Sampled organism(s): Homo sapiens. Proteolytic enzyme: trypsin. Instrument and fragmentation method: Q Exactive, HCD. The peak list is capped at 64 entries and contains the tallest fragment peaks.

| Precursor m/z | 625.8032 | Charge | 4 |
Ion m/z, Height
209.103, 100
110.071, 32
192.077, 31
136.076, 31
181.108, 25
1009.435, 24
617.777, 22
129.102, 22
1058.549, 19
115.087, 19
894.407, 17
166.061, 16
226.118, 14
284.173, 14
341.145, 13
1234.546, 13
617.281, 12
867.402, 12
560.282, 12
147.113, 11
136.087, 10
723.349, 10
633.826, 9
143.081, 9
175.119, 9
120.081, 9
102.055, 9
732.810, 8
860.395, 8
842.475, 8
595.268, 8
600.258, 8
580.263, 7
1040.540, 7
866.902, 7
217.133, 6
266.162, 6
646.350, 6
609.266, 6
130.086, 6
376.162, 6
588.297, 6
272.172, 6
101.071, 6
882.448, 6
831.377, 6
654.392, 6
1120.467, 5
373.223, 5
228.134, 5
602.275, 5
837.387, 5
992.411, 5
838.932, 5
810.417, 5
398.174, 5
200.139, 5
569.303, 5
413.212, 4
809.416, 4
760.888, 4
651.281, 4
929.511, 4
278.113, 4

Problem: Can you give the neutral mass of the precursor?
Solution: 2499.184 Da, from (m/z − 1.00728) × 4.

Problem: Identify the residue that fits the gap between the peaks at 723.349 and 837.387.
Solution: It works out to 114.038, which fits asparagine (N) (residue mass 114.043).

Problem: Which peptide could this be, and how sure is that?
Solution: AHPFKINLESEPQDGNYFEHK, probability 99%

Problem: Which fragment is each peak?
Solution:
147.113,y1
284.173,y2
413.212,y3
560.282,y4
723.349,y5
837.387,y6
894.407,y7
1009.435,y8
1234.546,y10
617.777,y10++
209.103,b2
569.303,b10++
633.826,b11++
129.102,y1-H2O
130.086,y1-NH3
266.162,y2-H2O
992.411,y8-NH3
1120.467,y9-NH3
609.266,y10-NH3++
181.108,a2
200.139,internal IN-CO
226.118,internal PQ
228.134,internal IN
278.113,internal NY
341.145,internal PQD
373.223,internal PFK
101.071,imm Q
102.055,imm E
110.071,imm H
120.081,imm F
136.076,imm Y

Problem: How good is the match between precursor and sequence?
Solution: By calculation the m/z is 625.8027, which means an error of +0.7 ppm.